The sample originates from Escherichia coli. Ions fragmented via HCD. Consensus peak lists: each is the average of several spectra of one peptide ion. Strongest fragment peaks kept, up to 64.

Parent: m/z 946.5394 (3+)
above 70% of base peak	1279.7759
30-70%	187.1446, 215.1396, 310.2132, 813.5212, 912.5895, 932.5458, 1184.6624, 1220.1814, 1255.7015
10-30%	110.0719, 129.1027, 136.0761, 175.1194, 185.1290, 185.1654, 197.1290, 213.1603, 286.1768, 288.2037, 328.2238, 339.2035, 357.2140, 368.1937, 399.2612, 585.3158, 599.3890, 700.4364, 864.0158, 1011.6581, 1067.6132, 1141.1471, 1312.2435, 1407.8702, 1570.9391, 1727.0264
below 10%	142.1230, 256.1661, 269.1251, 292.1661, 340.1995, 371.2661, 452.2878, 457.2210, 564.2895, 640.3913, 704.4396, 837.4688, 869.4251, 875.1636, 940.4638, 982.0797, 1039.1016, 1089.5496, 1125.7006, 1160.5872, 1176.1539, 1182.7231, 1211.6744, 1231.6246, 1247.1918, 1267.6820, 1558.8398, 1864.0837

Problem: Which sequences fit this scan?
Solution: LTIAASFGNVHGVYKPGNVVLTPTILR (very strong, 99%)

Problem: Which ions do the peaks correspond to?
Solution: y1+ (175.1194); y2+ (288.2037); y5+ (599.3890); y6+ (700.4364); y7+ (813.5212); y8+ (912.5895); y9+ (1011.6581); y10+ (1125.7006); y11+ (1182.7231); y12+ (1279.7759); y12++ (640.3913); y13+ (1407.8702); y13++ (704.4396); y14+ (1570.9391); y16+ (1727.0264); y16++ (864.0158); y17+ (1864.0837); y17++ (932.5458); y18++ (982.0797); y19++ (1039.1016); y20++ (1067.6132); y21++ (1141.1471); y22++ (1184.6624); y23++ (1220.1814); y24++ (1255.7015); y24+++ (837.4688); y25++ (1312.2435); y25+++ (875.1636); b2+ (215.1396); b3+ (328.2238); b4+ (399.2612); b13+ (1267.6820); b15+ (1558.8398); y22-NH3++ (1176.1539); y23-NH3++ (1211.6744); y24-NH3++ (1247.1918); b2-H2O+ (197.1290); b3-H2O+ (310.2132); b5-H2O+ (452.2878); a2+ (187.1446); a4+ (371.2661); int. IA (185.1290); int. VL-CO (185.1654); int. VL (213.1603); int. IAA (256.1661); int. PGN (269.1251); int. TIA (286.1768); int. YK (292.1661); int. TIAA (357.2140); int. PGNV (368.1937); int. HGVY (457.2210); immonium H (110.0719); immonium Y (136.0761)